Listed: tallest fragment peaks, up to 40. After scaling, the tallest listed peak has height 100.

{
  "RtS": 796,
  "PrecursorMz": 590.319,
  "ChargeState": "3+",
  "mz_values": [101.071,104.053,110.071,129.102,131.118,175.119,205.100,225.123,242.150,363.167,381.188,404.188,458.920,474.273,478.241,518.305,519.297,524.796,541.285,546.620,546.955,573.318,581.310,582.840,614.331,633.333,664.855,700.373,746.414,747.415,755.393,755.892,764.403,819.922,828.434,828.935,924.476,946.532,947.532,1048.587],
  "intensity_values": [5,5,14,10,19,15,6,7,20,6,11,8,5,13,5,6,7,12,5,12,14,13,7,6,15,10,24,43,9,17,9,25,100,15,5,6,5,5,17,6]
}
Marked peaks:
mz,ion
175.119,y1
614.331,y10++
664.855,y11++
700.373,y12++
764.403,y13++
828.434,y14++
242.150,b2
755.393,y13-H2O++
755.892,y13-NH3++
819.922,y14-NH3++
225.123,b2-NH3
581.310,b6-H2O
101.071,Q immonium
828.935,y14++ iso1
Call: LQQATGQLENNQRIR [high, 90%]
Formula: C72H125N27O25 | Explained intensity: 55% | Cleavages seen: 6 of 14 | Protein match: Large ribosomal subunit protein uL29 (rpmC, B2UMT1) | Organism: Akkermansia muciniphila | Observed mass: 1767.935 Da
Probable second peptide in the scan: MTSLIDKNTR/2 at m/z 589.81, with y4 518.305, y5 633.333, y6 746.414, y8 946.532

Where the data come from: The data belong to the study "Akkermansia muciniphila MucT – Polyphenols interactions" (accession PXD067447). Sample from Akkermansia muciniphila ATCC BAA-835. Sample details: strain: MucT (ATCC BAA-835); material: cells; medium: basal medium; treatment: vehicle control; time: 12 h. Digestion was done with trypsin. Spectra were acquired by HCD fragmentation; the instrument was Orbitrap Exploris 480.